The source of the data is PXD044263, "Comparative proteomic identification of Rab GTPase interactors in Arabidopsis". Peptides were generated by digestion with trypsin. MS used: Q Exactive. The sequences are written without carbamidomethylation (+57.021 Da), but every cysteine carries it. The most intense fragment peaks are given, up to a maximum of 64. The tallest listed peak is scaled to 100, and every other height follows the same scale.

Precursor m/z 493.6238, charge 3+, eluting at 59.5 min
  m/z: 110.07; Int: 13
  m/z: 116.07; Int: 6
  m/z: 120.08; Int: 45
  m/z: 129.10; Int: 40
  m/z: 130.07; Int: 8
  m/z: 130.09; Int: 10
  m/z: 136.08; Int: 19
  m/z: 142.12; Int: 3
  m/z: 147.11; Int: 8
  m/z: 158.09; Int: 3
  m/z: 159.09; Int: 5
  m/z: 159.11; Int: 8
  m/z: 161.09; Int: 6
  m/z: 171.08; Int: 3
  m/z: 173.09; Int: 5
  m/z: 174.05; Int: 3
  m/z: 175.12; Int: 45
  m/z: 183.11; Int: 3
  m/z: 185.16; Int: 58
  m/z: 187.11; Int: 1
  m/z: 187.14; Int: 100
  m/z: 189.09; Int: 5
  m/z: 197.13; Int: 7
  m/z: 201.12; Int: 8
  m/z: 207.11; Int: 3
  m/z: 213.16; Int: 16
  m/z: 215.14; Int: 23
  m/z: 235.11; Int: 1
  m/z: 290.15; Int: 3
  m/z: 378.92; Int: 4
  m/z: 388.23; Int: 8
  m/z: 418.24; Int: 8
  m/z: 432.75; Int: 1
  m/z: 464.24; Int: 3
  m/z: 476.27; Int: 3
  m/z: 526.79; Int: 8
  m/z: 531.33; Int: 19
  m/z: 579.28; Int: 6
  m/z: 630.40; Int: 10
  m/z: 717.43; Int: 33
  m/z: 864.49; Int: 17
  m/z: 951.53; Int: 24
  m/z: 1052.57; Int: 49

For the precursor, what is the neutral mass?
It is 1477.850 Da, since (m/z − 1.00728) × 3 gives that value.

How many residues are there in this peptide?
Length: 13 residues.

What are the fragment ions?
175.12: y1
290.15: y2
418.24: y3
531.33: y4
630.40: y5
717.43: y6
864.49: y7
432.75: y7++
951.53: y8
476.27: y8++
1052.57: y9
526.79: y9++
213.16: b2
158.09: y1-NH3
185.16: a2
159.11: internal-SV-CO
161.09: internal-TS-CO
171.08: internal-TS-H2O
183.11: internal-VT-H2O
187.11: internal-SV
187.14: internal-TI-CO
189.09: internal-TS
197.13: internal-TI-H2O
201.12: internal-VT
207.11: internal-SF-CO
215.14: internal-TI
235.11: internal-SF
120.08: imm(F)

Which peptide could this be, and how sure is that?
#1 IVTITSFSVIKDR: 0.99